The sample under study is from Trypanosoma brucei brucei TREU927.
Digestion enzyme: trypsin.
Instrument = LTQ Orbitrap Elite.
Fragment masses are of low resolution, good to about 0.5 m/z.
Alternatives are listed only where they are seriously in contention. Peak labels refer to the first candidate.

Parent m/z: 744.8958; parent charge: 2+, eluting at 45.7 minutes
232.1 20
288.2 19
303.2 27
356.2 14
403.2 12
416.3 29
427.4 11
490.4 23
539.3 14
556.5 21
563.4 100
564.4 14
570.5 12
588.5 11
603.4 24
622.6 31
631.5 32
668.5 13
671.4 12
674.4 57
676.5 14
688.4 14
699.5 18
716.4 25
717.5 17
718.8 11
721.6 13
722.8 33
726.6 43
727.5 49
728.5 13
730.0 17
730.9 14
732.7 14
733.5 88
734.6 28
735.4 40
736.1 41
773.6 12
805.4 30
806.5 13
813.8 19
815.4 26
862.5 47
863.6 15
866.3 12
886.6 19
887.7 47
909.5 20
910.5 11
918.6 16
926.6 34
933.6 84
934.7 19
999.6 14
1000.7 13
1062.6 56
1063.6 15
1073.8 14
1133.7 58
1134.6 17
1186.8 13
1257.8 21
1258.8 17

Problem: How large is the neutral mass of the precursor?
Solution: Neutral mass = 2 × (m/z − 1.00728) = 1487.777 Da.

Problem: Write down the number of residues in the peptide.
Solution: 14 residues in total.

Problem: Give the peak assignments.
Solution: 232.1 y_2 +GR, 303.2 y_3 +A, 416.3 y_4 +L, 563.4 y_5 +F, 676.5 y_6 +I, 733.5 y_7 +G, 862.5 y_8 +E, 933.6 y_9 +A, 1062.6 y_10 +E, 1133.7 y_11 +A, 631.5 y_12²⁺ +Q, 688.4 y_13²⁺ +N, 356.2 b_3 +LNQ, 427.4 b_4 +A, 556.5 b_5 +E, 926.6 b_9, 1186.8 b_11 +FL, 1257.8 b_12 +A, 539.3 b_5-NH3, 909.5 b_9-NH3, 736.1 p-H2O²⁺, 564.4 y_5 isotope, 734.6 y_7 isotope, 863.6 y_8 isotope, 910.5 b_9-NH3 isotope, 934.7 y_9 isotope, 1063.6 y_10 isotope, 1134.6 y_11 isotope, 1258.8 b_12 isotope

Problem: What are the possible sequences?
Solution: LNQAEAEGIFLAGR (confident)

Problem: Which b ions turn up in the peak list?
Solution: b3, b4, b5, b9, b11 and b12.

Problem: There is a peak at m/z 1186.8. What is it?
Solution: The m/z 1186.8 peak is b_11, meaning the first 11 residues (LNQAEAEGIFL), charge 1+.

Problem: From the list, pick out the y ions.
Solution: y2, y3, y4, y5, y6, y7, y8, y9, y10, y11, y12 and y13.